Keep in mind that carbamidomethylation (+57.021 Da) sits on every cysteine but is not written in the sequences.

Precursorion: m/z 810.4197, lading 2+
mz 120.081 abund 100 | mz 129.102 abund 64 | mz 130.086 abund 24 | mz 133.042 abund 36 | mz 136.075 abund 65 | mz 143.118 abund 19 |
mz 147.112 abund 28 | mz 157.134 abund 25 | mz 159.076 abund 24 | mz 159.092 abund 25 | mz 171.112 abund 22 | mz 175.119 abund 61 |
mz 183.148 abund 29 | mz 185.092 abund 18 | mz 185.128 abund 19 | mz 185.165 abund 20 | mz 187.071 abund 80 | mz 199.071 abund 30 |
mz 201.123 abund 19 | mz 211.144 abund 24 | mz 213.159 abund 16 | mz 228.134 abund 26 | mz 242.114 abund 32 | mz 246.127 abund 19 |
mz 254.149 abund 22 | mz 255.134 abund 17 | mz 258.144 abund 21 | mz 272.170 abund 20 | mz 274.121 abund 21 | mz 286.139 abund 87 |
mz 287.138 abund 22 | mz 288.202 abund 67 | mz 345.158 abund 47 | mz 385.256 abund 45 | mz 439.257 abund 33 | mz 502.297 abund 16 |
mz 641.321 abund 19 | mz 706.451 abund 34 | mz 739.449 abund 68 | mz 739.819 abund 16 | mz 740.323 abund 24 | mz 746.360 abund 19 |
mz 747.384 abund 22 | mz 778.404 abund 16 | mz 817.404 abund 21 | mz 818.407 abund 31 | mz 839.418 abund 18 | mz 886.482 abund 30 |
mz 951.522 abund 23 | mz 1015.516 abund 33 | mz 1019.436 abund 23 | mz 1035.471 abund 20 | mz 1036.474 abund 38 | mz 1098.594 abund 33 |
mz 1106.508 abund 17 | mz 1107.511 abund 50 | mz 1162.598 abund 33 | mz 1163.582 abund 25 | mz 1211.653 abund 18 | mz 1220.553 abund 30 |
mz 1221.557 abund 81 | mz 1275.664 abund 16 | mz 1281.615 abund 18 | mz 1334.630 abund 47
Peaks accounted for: y1 +R (175.119), y2 +L (288.202), y3 +P (385.256), y7 (739.449), y8 +M[Oxidation] (886.482), y9 +E (1015.516), y10 +F (1162.598), y11 +L (1275.664), b2 +AL (185.128), b3 +C (345.158), y9-CH4SO (951.522), y10-CH4SO (1098.594), a2 (157.134), internal GVP (254.149), internal TGV (258.144), immonium F (120.081), immonium C(cam) (133.042)
Best hit: ALCLFEM[Oxidation]PTGVPLR (prob. 0.99)
Mods: oxidation on M7
Molecular formula: C72H118N18O20S2
Error: +2.3 ppm
Explained intensity: 33%
Bond coverage: 9 of 13
From protein: Diamine oxidase [copper-containing] (Aoc1, Q8JZQ5)
Location: 415-428
Residues whose order the peaks leave open: A1-L2, P8-V11

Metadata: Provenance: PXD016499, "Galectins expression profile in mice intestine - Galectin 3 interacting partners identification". The sample is from Mus musculus. Recorded for this sample: strain: C57BL/6; material: jejunum enterocytes. Peptides were produced with trypsin as the protease. The experiment used HCD for fragmentation.